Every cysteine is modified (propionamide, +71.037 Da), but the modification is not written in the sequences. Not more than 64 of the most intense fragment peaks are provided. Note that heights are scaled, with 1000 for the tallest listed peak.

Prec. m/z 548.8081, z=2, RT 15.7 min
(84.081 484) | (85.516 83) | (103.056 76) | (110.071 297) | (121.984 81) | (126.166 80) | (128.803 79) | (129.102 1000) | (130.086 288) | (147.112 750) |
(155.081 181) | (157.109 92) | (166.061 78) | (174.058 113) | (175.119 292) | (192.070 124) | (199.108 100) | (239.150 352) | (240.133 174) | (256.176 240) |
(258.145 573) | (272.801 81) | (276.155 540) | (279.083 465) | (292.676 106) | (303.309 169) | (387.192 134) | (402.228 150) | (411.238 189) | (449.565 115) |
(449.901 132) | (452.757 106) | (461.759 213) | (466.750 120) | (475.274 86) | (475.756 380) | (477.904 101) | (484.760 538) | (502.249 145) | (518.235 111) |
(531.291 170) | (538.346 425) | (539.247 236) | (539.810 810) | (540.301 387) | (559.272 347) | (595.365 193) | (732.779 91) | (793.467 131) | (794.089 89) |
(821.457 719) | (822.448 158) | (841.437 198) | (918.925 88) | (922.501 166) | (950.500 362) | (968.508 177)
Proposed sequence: VRGPKGPEEK, 0.99
Formula: C47H81N15O15
Theoretical neutral mass: 1095.6037 Da
Error: -1.8 ppm
Explained intensity: 60%
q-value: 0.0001
Organism: Mus musculus
Order not fixed by the main ion series: V1-R2, G3-K5, P7-E8
Assignments:
(84.081 484) [K-NH3 immonium] | (85.516 83) [n/a] | (103.056 76) [n/a] | (110.071 297) [n/a] | (121.984 81) [n/a] | (126.166 80) [n/a] | (128.803 79) [n/a] | (129.102 1000) [y1-H2O+] | (130.086 288) [y1-NH3+] | (147.112 750) [y1+] |
(155.081 181) [GP internal] | (157.109 92) [n/a] | (166.061 78) [n/a] | (174.058 113) [n/a] | (175.119 292) [n/a] | (192.070 124) [n/a] | (199.108 100) [n/a] | (239.150 352) [b2-NH3+] | (240.133 174) [n/a] | (256.176 240) [b2+] |
(258.145 573) [y2-H2O+] | (272.801 81) [n/a] | (276.155 540) [y2+] | (279.083 465) [n/a] | (292.676 106) [n/a] | (303.309 169) [n/a] | (387.192 134) [y3-H2O+] | (402.228 150) [b8-H2O++] | (411.238 189) [b8++] | (449.565 115) [n/a] |
(449.901 132) [n/a] | (452.757 106) [n/a] | (461.759 213) [n/a] | (466.750 120) [b9-H2O++] | (475.274 86) [n/a] | (475.756 380) [b9++] | (477.904 101) [n/a] | (484.760 538) [n/a] | (502.249 145) [y4+] | (518.235 111) [n/a] |
(531.291 170) [n/a] | (538.346 425) [b5+] | (539.247 236) [n/a] | (539.810 810) [n/a] | (540.301 387) [prec-NH3++] | (559.272 347) [y5+] | (595.365 193) [b6+] | (732.779 91) [n/a] | (793.467 131) [a8+] | (794.089 89) [n/a] |
(821.457 719) [b8+] | (822.448 158) [n/a] | (841.437 198) [y8+] | (918.925 88) [n/a] | (922.501 166) [a9+] | (950.500 362) [b9+] | (968.508 177) [n/a]

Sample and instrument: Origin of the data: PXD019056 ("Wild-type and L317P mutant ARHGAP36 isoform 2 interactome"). This one is from Mus musculus. Recorded for this sample: strain: NIH-3T3; material: fibroblast cells; treatment: retroviral transduction of ARHGAP36-LAP; time: 24 hours after transduction; medium: DMEM with 10% calf serum; extract: LAP tandem affinity purification (anti-GFP and S-protein beads), on-bead digest. The protease used was trypsin.